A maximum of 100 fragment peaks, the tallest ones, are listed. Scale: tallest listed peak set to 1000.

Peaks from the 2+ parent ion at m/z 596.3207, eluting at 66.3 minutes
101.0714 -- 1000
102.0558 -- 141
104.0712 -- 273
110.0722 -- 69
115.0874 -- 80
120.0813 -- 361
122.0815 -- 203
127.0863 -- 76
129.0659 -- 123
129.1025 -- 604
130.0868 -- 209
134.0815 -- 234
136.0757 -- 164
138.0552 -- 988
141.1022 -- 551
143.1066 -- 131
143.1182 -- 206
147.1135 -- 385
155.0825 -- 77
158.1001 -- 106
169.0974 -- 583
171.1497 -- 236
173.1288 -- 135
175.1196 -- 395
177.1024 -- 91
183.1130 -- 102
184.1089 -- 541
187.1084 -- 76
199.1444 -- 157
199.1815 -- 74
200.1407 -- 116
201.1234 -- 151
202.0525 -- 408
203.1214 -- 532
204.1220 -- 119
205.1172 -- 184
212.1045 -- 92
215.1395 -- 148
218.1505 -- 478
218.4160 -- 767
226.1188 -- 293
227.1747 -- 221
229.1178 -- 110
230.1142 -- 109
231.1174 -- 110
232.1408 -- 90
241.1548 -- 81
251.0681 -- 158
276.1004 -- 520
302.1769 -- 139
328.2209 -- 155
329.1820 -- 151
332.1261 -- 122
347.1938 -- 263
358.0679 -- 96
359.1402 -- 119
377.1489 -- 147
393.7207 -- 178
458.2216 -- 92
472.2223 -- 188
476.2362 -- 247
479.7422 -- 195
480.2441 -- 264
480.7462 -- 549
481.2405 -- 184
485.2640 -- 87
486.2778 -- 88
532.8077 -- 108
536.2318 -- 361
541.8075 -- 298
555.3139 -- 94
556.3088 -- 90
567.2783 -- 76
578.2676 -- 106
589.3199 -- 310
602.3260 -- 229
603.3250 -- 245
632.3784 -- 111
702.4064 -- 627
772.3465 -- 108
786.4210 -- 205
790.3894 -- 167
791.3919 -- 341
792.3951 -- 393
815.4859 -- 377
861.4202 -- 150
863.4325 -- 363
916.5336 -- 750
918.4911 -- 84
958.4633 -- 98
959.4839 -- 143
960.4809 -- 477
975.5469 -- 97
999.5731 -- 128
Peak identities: 147.1135 y1; 218.1505 y2; 347.1938 y3; 476.2362 y4; 589.3199 y5; 702.4064 y6; 815.4859 y7; 916.5336 y8; 129.0659 b1; 276.1004 b2; 377.1489 b3; 603.3250 b5; 129.1025 y1-H2O; 130.0868 y1-NH3; 200.1407 y2-H2O; 201.1234 y2-NH3; 329.1820 y3-H2O; 458.2216 y4-H2O; 999.5731 y9-CH4SO; 212.1045 b2-CH4SO; 359.1402 b3-H2O; 472.2223 b4-H2O; 101.0714 a1; 328.2209 int(TIL); 485.2640 int(LLEE); 102.0558 Imm-E
Possible sequences: {"(cam)-AM(ox)TILLEEAK": "strong"}
Precursor error: +4.3 ppm
Matched intensity: 34%
Organism: Homo sapiens
Measured neutral mass: 1190.627 Da
Order taken from the database: none

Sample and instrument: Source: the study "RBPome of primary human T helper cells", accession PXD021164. The sample comes from Homo sapiens. Experimental condition: material: CD4+ T helper cells (TH0 culture); treatment: UV crosslinking; extract: oligo-dT RNA interactome capture eluate, RNase treated. Proteolysis was carried out with trypsin. Instrument: Q Exactive HF (fragmentation by HCD).